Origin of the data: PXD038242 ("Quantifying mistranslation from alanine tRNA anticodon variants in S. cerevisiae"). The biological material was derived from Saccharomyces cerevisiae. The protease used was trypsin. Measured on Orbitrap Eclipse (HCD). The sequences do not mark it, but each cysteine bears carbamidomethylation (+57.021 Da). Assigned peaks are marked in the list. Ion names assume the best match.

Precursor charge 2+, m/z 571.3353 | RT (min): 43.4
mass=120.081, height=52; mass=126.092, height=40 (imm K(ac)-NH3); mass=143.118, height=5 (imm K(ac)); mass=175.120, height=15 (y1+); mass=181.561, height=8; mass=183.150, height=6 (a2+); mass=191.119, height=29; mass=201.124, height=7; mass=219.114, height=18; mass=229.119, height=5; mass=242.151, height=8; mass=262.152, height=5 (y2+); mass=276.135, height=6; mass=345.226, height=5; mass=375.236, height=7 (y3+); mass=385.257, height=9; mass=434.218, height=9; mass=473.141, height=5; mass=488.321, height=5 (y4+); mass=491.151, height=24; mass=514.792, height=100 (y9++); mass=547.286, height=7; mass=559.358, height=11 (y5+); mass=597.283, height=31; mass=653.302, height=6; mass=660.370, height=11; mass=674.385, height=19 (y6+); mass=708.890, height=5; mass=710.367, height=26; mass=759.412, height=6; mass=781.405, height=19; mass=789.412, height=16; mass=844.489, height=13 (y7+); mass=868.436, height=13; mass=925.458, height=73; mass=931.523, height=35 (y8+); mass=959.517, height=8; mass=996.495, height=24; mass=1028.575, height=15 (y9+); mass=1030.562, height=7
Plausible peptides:
- IPSK[Acetyl]DAIISR, probability 99%
Mods: acetylation on K4; Molecular formula: C50H88N14O16; Precursor mass error: +5.1 ppm; Matched intensity: 39%; Backbone bonds with an ion: 9 of 9; Protein match: Oleate-activated transcription factor 1 (OAF1, P39720); Residues: 105-114; Measured neutral mass: 1140.656 Da; Stretches of unproven order: none
Probably co-isolated: FAGSAIYMGAR (2+), giving b2+ 219.114, b3+ 276.135, y4+ 434.218, b6+ 547.286, y5+ 597.283, y6+ 710.367, y7+ 781.405, y8+ 868.436, y9+ 925.458, y10+ 996.495